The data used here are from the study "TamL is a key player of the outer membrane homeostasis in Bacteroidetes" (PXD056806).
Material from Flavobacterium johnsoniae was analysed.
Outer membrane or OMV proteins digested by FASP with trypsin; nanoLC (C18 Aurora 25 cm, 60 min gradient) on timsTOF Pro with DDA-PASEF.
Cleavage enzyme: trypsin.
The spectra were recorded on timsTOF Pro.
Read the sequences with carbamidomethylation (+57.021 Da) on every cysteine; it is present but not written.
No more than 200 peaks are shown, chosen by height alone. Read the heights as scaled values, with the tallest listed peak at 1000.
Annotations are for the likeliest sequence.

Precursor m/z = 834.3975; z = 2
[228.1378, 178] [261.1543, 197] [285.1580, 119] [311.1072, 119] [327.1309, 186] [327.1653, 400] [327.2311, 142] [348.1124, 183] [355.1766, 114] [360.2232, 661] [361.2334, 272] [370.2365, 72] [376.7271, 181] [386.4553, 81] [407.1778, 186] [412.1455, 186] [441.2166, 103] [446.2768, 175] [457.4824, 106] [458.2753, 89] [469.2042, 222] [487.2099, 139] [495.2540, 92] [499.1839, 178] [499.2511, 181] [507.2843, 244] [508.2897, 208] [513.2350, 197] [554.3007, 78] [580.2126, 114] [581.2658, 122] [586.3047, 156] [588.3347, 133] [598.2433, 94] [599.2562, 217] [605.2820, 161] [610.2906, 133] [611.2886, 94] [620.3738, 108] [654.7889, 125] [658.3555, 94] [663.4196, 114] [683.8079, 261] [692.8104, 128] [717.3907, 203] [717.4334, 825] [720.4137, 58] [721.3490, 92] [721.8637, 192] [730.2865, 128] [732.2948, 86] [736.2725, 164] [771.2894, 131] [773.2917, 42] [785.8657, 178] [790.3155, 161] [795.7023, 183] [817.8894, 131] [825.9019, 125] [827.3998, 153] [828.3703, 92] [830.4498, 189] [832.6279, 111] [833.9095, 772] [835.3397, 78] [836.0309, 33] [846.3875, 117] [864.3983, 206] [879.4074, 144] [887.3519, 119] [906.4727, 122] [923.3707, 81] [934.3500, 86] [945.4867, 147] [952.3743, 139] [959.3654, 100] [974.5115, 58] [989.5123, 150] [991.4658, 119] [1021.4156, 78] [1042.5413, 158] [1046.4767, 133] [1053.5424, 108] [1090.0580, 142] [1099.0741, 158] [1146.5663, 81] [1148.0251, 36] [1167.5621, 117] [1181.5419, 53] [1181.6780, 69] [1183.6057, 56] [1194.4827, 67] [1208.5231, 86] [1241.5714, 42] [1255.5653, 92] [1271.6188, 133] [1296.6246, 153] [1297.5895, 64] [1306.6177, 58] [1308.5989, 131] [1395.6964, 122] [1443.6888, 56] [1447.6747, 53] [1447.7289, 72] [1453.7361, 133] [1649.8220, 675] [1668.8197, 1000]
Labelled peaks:
mz,ion
261.1543,y2
360.2232,y3
507.2843,y4
620.3738,y5
717.4334,y6
1296.6246,y11
1395.6964,y12
487.2099,b5
1308.5989,b12
469.2042,b5-H2O
598.2433,b6-H2O
771.2894,b8-NH3
934.3500,b9-NH3
825.9019,prec-NH3^2
Proposed sequence: TNGVDEN[Deamidated]GYPLFVNK
Match probability: 0.90
Bonds covered: 8 of 14
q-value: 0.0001
Organism: Flavobacterium johnsoniae
Neutral mass: 1666.780 Da